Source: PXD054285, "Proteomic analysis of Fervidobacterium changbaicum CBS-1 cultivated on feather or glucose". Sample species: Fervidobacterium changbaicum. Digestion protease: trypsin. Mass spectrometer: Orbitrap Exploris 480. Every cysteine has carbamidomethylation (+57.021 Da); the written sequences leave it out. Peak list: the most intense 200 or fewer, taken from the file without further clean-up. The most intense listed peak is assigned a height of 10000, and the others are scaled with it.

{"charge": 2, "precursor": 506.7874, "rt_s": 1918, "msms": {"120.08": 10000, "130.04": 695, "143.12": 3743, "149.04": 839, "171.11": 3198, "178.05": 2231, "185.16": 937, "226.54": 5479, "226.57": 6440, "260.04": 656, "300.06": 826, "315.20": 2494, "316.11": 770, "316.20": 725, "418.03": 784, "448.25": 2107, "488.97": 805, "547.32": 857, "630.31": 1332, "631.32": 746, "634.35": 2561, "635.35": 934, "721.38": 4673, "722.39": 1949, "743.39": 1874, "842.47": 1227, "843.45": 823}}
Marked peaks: y3 (315.20), y6 (630.31), y7 (743.39), y8 (842.47), b2 (171.11), a2 (143.12), y3 M+1 (316.20), y6 M+1 (631.32)
Peptide: AVVLDEAPAK, probable, 90%
Modified residues: none
Precursor error: +0.2 ppm
Matched intensity: 26%
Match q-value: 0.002
Protein: Basic amino acid ABC transporter substrate-binding protein (CBS1_03555, A0ABX5QR36)
Location: 183-192
Termini: one end was not made by the enzyme